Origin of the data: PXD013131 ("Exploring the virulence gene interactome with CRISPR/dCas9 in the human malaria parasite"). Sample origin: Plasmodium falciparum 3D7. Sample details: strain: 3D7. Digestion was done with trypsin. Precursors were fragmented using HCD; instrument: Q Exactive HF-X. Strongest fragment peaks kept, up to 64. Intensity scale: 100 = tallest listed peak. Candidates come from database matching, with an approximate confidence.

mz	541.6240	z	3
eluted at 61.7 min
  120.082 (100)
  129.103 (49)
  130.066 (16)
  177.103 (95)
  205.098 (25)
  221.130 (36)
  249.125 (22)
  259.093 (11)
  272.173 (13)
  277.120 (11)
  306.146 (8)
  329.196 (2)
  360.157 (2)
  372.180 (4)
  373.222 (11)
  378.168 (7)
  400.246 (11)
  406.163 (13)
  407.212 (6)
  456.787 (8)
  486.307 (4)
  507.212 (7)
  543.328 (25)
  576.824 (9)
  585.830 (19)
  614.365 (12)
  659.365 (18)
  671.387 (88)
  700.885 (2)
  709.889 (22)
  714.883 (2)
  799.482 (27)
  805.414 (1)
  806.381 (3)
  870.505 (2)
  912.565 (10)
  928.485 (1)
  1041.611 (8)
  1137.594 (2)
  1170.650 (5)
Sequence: GFTFEELKGAGLTPR
Estimated probability: 0.99
Mods: none | Elemental formula: C74H115N19O22 | Precursor error: +2.3 ppm | Bonds covered: 12 of 14 | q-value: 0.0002 | Protein: 60S ribosomal protein L13 (PF3D7_0814000, Q8IAX6) | Organism: Plasmodium falciparum | Residues whose order the peaks leave open: G1-F2, P14-R15
Peak identities:
  120.082 (100) immonium F
  129.103 (49) unknown
  130.066 (16) unknown
  177.103 (95) a2
  205.098 (25) b2
  221.130 (36) internal FT-CO
  249.125 (22) internal FT
  259.093 (11) internal EE
  272.173 (13) y2
  277.120 (11) internal FE
  306.146 (8) b3
  329.196 (2) unknown
  360.157 (2) internal TFE-H2O
  372.180 (4) internal EEL
  373.222 (11) y3
  378.168 (7) internal TFE
  400.246 (11) y8²⁺
  406.163 (13) internal FEE
  407.212 (6) unknown
  456.787 (8) y9²⁺
  486.307 (4) y4
  507.212 (7) internal TFEE
  543.328 (25) y5
  576.824 (9) y11-H2O²⁺
  585.830 (19) y11²⁺
  614.365 (12) y6
  659.365 (18) y12²⁺
  671.387 (88) y7
  700.885 (2) y13-H2O²⁺
  709.889 (22) y13²⁺
  714.883 (2) unknown
  799.482 (27) y8
  805.414 (1) unknown
  806.381 (3) b7-H2O
  870.505 (2) unknown
  912.565 (10) y9
  928.485 (1) unknown
  1041.611 (8) y10
  1137.594 (2) unknown
  1170.650 (5) y11